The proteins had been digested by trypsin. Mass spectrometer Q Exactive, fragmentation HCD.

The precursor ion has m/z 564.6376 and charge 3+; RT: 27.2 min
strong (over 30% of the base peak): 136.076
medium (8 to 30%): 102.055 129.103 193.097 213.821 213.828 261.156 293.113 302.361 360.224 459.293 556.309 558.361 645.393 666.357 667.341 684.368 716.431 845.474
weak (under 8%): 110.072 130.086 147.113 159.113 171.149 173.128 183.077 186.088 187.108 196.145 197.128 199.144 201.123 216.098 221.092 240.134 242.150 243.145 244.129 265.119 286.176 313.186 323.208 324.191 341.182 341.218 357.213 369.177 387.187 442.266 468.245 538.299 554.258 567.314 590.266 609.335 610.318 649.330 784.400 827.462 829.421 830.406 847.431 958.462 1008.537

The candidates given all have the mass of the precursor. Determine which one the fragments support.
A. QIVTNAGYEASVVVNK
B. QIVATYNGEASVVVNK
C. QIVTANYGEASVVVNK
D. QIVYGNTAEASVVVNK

A, i.e. QIVTNAGYEASVVVNK. How many b and y ions does each candidate match? 15 for A, 11 for B, 12 for C and 11 for D.

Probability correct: 99%
Assigned peaks: Imm-E at 102.06, y1-H2O at 129.10, y1-NH3 at 130.09, Imm-Y at 136.08, y1 at 147.11, internal SV-CO at 159.11, internal VV-CO at 171.15, internal VT-CO at 173.13, internal NA at 186.09, internal SV at 187.11, internal GY-CO at 193.10, internal VV at 199.14, internal VT at 201.12, internal TN at 216.10, internal GY at 221.09, b2 at 242.15, y2-H2O at 243.15, y2-NH3 at 244.13, y2 at 261.16, internal YE-CO at 265.12, internal SVV at 286.18, internal YE at 293.11, internal VVN at 313.19, b3-H2O at 323.21, b3-NH3 at 324.19, b3 at 341.22, internal ASVV at 357.21, y3 at 360.22, internal EASV at 387.19, b4 at 442.27, y4 at 459.29, b5-H2O at 538.30, b5 at 556.31, y5 at 558.36, b6-H2O at 609.34, b6-NH3 at 610.32, y6 at 645.39, b7-H2O at 666.36, b7-NH3 at 667.34, b7 at 684.37, y7 at 716.43, y8-H2O at 827.46, b8-H2O at 829.42, b8-NH3 at 830.41, y8 at 845.47, b8 at 847.43, b9-H2O at 958.46, y9 at 1008.54